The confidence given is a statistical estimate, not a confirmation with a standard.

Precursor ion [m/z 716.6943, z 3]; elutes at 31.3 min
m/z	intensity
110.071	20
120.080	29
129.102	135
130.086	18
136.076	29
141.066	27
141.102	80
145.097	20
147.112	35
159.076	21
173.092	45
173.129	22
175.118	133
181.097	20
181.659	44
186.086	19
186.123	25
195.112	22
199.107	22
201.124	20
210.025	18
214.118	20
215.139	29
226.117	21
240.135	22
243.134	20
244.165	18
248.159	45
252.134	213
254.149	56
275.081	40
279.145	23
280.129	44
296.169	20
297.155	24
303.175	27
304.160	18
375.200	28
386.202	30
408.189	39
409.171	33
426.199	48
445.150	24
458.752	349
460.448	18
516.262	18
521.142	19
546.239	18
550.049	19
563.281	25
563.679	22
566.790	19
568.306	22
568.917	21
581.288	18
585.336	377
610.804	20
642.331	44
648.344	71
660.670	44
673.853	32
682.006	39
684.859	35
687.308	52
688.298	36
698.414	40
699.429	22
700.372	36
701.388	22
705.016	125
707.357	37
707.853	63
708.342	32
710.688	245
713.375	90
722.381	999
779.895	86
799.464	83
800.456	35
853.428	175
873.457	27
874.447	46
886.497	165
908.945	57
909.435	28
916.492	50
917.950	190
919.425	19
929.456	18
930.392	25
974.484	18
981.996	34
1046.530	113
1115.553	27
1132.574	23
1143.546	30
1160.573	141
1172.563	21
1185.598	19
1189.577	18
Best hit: [Carbamidomethyl]-QKEFDPTITDGSLSGPSRR
Chance of being right: 80%
Neutral mass: 2147.061 Da
Labelled peaks: {"y1": 175.118, "y9": 916.492, "y9++": 458.752, "y10++": 516.262, "y11": 1132.574, "y11++": 566.790, "y13++": 673.853, "y14++": 722.381, "y15++": 779.895, "y16++": 853.428, "y17++": 917.950, "y18++": 981.996, "b1": 186.086, "b17++": 909.435, "y6-NH3": 642.331, "y11-NH3": 1115.553, "y14-H2O++": 713.375, "y17-H2O++": 908.945, "b2-H2O": 296.169, "b2-NH3": 297.155, "b3-NH3": 426.199, "b5-H2O": 687.308, "b5-NH3": 688.298, "prec-H2O+++": 710.688, "internal SL-CO": 173.129, "internal PT-H2O": 181.097, "internal PT": 199.107, "internal SL": 201.124, "internal TI": 215.139, "Imm-F": 120.080}

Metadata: The specimen is from Mus musculus. Experimental condition: material: keratinocytes; genotype: Cre-inducible TurboID-MAP3K1 transgenic. Protease for the digest: trypsin. Instrument used: Orbitrap Eclipse. Fragmentation used: HCD.